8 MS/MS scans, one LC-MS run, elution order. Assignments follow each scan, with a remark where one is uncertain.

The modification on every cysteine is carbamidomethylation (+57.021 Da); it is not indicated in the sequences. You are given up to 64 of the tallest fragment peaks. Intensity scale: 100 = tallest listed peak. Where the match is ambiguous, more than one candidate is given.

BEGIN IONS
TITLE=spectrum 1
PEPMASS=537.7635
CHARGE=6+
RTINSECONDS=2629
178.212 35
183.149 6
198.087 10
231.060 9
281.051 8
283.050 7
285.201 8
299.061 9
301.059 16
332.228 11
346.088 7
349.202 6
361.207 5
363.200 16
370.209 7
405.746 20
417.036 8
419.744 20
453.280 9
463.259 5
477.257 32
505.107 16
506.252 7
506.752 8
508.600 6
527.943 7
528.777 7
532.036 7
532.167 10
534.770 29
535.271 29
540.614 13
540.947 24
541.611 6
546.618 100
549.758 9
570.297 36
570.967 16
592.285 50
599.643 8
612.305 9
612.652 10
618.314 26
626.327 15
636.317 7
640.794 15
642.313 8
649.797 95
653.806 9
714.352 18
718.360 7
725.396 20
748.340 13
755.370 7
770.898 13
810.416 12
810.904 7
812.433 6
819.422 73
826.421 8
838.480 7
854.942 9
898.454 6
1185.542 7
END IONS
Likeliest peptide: RKPEDVLDDDDAGSAPLK[+114.0429]SSGQHQNDKGK
Confidence in the match: very high
Share of listed intensity explained: 68%
Bond coverage: 17 of 28
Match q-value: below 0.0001
Organism: Homo sapiens
Neutral mass: 3220.537 Da
Identified fragments: 332.228 y3, 826.421 y7, 506.252 y9²⁺, 714.352 y12²⁺, 770.898 y13²⁺, 819.422 y14²⁺, 546.618 y14³⁺, 854.942 y15²⁺, 570.297 y15³⁺, 898.454 y16²⁺, 618.314 y17³⁺, 285.201 b2, 626.327 b5, 725.396 b6, 363.200 b6²⁺, 838.480 b7, 419.744 b7²⁺, 477.257 b8²⁺, 534.770 b9²⁺, 592.285 b10²⁺, 649.797 b11²⁺, 810.416 y14-H2O²⁺, 810.904 y14-NH3²⁺, 640.794 b11-H2O²⁺, 748.340 b14-H2O²⁺, 231.060 internal-DD, 346.088 internal-DDD, 453.280 internal-PLK[+114.0429], 506.752 y9²⁺ iso1, 535.271 b9²⁺ iso1

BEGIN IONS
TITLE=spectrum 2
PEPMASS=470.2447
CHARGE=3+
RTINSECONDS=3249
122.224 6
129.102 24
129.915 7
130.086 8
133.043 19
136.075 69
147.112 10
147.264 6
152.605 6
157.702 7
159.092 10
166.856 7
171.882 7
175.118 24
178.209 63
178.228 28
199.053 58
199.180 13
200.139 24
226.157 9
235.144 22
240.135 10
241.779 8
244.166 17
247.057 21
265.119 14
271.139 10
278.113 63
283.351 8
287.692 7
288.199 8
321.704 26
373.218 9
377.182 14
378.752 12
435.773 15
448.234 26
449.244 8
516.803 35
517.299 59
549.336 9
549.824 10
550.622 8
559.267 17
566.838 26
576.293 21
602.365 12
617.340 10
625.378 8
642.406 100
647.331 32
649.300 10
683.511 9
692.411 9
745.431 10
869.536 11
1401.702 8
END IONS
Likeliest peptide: IK[+114.0429]FVCAQCLR
Confidence in the match: high
Share of listed intensity explained: 14%
Bond coverage: 6 of 9
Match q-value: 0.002
Organism: Homo sapiens
Neutral mass: 1407.712 Da
Identified fragments: 175.118 y1, 288.199 y2, 448.234 y3, 576.293 y4, 647.331 y5, 602.365 b4, 559.267 y4-NH3, 133.043 Imm-C(cam)

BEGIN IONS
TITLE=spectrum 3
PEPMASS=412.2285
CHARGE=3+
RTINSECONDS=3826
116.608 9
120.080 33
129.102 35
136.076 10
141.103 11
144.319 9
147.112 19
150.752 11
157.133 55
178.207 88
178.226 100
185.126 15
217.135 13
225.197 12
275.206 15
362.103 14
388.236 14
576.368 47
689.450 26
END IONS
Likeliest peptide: ALDDMISTLKK
Confidence in the match: high
Share of listed intensity explained: 40%
Bond coverage: 5 of 10
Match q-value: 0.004
Organism: Homo sapiens
Neutral mass: 1233.664 Da
Identified fragments: 147.112 y1, 275.206 y2, 576.368 y5, 689.450 y6, 185.126 b2, 129.102 y1-H2O, 157.133 a2

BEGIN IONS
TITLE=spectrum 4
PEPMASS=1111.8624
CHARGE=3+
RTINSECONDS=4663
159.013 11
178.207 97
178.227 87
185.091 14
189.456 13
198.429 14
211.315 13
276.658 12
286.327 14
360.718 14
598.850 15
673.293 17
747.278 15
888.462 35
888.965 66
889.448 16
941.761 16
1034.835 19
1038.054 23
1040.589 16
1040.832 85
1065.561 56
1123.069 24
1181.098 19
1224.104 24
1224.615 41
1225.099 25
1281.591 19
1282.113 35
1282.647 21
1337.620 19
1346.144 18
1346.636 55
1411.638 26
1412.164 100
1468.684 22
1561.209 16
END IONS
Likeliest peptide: VDPSLMEDSDDGPSLPTK[+114.0429]QNEEFRPFIR
Confidence in the match: high
Share of listed intensity explained: 34%
Bond coverage: 7 of 27
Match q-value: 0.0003
Organism: Homo sapiens
Neutral mass: 3332.565 Da
Identified fragments: 888.462 y13²⁺, 1065.561 y17²⁺, 1123.069 y18²⁺, 1224.104 y20²⁺, 1281.591 y21²⁺, 1346.144 y22²⁺, 1411.638 y23²⁺, 1337.620 y22-NH3²⁺, 888.965 y13²⁺ iso1, 1224.615 y20²⁺ iso1, 1346.636 y22²⁺ iso1

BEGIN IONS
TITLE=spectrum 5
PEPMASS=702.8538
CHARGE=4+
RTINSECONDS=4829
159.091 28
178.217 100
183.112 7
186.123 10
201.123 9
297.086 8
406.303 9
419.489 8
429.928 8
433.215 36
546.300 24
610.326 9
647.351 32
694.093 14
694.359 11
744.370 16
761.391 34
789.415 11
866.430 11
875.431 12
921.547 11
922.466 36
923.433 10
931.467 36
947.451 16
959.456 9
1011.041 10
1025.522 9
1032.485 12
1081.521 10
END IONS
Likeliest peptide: EVGKDVSDEK[+114.0429]LRDYIWNTLNSGR
Confidence in the match: very low
Could also be: EVGK[+114.0429]DVSDEKLRDYIWNTLNSGR (very low)
The peaks do not settle the modification site.
Neutral mass: 2807.386 Da
Identified fragments (first sequence): 433.215 y4, 546.300 y5, 647.351 y6, 761.391 y7, 947.451 y8, 931.467 b15²⁺, 1081.521 b17²⁺, 744.370 y7-NH3, 610.326 b6-H2O, 922.466 b15-H2O²⁺, 201.123 a2, 186.123 internal-GK, 159.091 Imm-W

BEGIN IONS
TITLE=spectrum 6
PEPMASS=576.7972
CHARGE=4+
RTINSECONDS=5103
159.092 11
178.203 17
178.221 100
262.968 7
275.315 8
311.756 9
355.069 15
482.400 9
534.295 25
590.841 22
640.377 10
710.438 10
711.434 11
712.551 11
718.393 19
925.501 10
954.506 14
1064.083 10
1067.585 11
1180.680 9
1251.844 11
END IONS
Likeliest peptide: GQEFVWDYVILDEAHK[+114.0429]IK
Confidence in the match: high
Share of listed intensity explained: 32%
Bond coverage: 5 of 17
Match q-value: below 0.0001
Organism: Homo sapiens
Neutral mass: 2303.160 Da
Identified fragments: 710.438 y5, 954.506 y7, 1067.585 y8, 534.295 y8²⁺, 1180.680 y9, 590.841 y9²⁺, 640.377 y10²⁺, 159.092 Imm-W

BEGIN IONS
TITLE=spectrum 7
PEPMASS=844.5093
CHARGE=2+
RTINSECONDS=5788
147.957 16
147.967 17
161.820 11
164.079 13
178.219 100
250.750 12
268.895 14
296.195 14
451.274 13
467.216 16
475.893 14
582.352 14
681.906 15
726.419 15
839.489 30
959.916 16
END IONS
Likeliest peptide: LQKIGEGSFGKAILVK
Confidence in the match: very low
Neutral mass: 1687.004 Da
Identified fragments: 726.419 b7

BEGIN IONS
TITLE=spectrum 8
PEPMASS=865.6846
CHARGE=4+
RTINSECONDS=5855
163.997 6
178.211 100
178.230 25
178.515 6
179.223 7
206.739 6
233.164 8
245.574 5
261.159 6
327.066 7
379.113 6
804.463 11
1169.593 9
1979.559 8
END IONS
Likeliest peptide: LFQLMVEHTPDEESIDWTK[+114.0429]IEPSVNFLK
Confidence in the match: low
Neutral mass: 3458.709 Da
Identified fragments: 804.463 y7, 261.159 b2, 233.164 a2

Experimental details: Derived from Homo sapiens. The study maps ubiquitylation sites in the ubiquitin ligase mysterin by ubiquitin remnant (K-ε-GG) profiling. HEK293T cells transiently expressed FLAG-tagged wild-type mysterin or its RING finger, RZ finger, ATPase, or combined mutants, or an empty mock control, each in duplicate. The sample: strain: HEK293T; material: cells; genotype: mysterin ATPase mutant (K2426A/K2775A) overexpression; extract: K-ε-GG ubiquitin remnant peptide enrichment. Protein cleavage by trypsin. Fragmentation by HCD; spectra measured on Orbitrap Fusion Lumos.